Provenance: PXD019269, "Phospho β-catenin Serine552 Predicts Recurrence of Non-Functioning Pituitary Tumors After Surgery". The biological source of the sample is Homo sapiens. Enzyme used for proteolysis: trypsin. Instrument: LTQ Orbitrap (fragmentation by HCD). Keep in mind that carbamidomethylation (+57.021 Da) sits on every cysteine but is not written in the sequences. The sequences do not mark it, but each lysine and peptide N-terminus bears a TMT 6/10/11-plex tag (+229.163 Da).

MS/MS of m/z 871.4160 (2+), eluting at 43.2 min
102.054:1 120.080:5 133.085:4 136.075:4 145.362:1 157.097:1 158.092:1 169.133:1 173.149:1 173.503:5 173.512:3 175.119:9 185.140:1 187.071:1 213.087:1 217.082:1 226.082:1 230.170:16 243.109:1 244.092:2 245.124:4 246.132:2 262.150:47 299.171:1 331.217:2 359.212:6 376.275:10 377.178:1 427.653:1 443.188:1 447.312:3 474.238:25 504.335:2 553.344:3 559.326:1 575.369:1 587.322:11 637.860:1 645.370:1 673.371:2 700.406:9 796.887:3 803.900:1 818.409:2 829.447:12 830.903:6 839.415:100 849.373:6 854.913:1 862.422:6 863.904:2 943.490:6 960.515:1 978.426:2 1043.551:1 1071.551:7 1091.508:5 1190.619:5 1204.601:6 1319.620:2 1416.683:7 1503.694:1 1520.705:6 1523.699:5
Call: EDILENQFM[Oxidation]DSR [near certain]
PTMs: oxidation on M9; Formula: C70[13C]4H117N18[15N]O27S; Calculated mass: 1740.8192 Da; Error: -1.0 ppm; Species: Homo sapiens; Residues whose order the peaks leave open: F8-M9
What each peak is: y1 175.119, y2 262.150, y3 377.178, b1 359.212, b2 474.238, b3 587.322, b4 700.406, b5 829.447, b6 943.490, b7 1071.551, y1-NH3 158.092, y2-NH3 245.124, y8-CH4SO 978.426, y9-CH4SO 1091.508, y11-CH4SO 1319.620, b10-CH4SO 1416.683, a1 331.217, a3 559.326, a7 1043.551, precursor-CH4SO++ 839.415, immonium E 102.054, immonium F 120.080, intact tag 230.170